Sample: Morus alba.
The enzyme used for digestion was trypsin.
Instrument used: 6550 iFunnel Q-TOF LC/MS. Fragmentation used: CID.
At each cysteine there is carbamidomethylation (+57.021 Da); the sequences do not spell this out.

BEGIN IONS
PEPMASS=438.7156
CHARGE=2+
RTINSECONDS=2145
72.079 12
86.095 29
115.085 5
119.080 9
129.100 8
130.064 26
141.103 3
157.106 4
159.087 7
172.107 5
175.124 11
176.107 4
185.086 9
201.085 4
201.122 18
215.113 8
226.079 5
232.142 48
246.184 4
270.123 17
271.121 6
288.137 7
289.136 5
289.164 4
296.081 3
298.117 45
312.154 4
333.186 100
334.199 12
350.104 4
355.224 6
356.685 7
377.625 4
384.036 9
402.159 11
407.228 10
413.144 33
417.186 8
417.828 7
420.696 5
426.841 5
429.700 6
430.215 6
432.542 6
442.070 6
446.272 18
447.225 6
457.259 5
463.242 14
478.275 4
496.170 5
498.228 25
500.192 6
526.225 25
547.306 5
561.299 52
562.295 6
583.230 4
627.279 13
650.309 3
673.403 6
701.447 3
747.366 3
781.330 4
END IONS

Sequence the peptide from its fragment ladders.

The precursor, m/z 438.7156 with charge state 2+, has neutral mass 875.417 Da.

Reading the y ions from the C-terminus, with water plus a proton (19.018) as the start:
y2 232.142: +213.124 = maybe G + R, or N + V; order not shown
y3 333.186: +101.044 = T
y4 446.272: +113.086 = L/I
y5 561.299: +115.027 = D
y6 747.366: +186.067 = W
Remainder from the last y ion to MH+: 129.06 = E

These singly charged ions give only part of the sequence: EWDLT[213.124]. Mass does not tell L from I, so L stands for either.

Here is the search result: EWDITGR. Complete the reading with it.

213.124 Da is GR, whose residues add up to 213.123.
Its calculated mass is 875.414 Da, and the precursor gives 875.417.

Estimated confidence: confident
Peak assignments: 86.095 is L/I immonium, 215.113 is y2-NH3, 232.142 is y2, 288.137 is a2, 298.117 is b2-H2O, 333.186 is y3, 413.144 is b3-H2O, 446.272 is y4, 526.225 is b4-H2O, 561.299 is y5, 627.279 is b5-H2O, 747.366 is y6